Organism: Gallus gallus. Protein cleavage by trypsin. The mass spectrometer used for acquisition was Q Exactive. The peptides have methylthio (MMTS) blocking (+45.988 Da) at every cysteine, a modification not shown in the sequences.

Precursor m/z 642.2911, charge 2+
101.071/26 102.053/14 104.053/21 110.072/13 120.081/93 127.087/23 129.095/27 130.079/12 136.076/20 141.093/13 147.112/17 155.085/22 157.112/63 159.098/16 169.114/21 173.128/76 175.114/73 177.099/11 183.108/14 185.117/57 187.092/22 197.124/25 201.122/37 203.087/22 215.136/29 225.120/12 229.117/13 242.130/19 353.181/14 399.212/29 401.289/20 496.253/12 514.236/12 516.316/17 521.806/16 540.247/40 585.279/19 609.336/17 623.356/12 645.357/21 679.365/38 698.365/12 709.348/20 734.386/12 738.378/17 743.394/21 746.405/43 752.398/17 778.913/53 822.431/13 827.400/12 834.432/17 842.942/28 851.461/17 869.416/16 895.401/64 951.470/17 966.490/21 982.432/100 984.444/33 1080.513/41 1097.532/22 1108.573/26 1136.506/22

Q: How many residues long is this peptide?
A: Residues: 11.

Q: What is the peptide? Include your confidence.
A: FGPSCTEDLLR (confidence 99%)

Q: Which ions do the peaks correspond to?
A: y3 +LLR (401.289), y4 +D (516.316), y5 +E (645.357), y6 +T (746.405), y7 +C (895.401), y8 +S (982.432), y9(2+) +P (540.247), y10 +G (1136.506), imm F (120.081)

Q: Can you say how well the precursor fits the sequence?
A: The error is -0.7 ppm, given a calculated m/z of 642.2916.

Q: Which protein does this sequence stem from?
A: Guanine deaminase (GDA, A0A8V0YVA5), residues 240 to 250.

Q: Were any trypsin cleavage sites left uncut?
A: None were missed.

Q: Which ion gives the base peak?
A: m/z 982.432 represents y8, namely the last 8 residues (SCTEDLLR), charge 1+.